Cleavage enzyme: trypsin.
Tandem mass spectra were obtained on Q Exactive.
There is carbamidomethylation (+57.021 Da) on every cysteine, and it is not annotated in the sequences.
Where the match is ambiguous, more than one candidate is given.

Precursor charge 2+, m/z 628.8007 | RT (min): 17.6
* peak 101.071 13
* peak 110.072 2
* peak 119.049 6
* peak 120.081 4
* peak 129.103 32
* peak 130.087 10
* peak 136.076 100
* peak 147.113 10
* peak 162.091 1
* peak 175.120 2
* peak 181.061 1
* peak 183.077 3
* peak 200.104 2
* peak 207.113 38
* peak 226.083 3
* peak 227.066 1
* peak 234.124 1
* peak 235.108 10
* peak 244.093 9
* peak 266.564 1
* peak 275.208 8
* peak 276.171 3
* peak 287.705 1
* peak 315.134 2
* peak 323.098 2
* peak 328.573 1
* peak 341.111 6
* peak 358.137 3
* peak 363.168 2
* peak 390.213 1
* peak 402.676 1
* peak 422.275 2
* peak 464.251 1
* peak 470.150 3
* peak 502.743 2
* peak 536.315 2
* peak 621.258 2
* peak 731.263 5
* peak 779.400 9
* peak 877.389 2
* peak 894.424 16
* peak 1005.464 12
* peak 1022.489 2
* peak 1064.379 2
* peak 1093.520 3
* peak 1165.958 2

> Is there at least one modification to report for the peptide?
No.

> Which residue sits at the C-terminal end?
The residue is lysine (K).

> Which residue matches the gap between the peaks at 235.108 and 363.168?
That is a gap of 128.060, so it matches glutamine (Q) (residue mass 128.059).

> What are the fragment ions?
mz,ion
136.076,Imm-Y
207.113,a2
129.103,y1-H2O
894.424,y7
101.071,Imm-Q
1005.464,y8-NH3
147.113,y1
235.108,b2
130.087,y1-NH3
779.400,y6
244.093,int. QD
275.208,y2
120.081,Imm-F
1093.520,y9
276.171,int. FK
358.137,int. QDN
422.275,y3
877.389,y7-NH3
200.104,int. AQ
1022.489,y8
536.315,y4
363.168,b3
502.743,y8-H2O^2
390.213,y6^2

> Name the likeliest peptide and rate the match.
YAQDNENFKK
Conf.: 0.99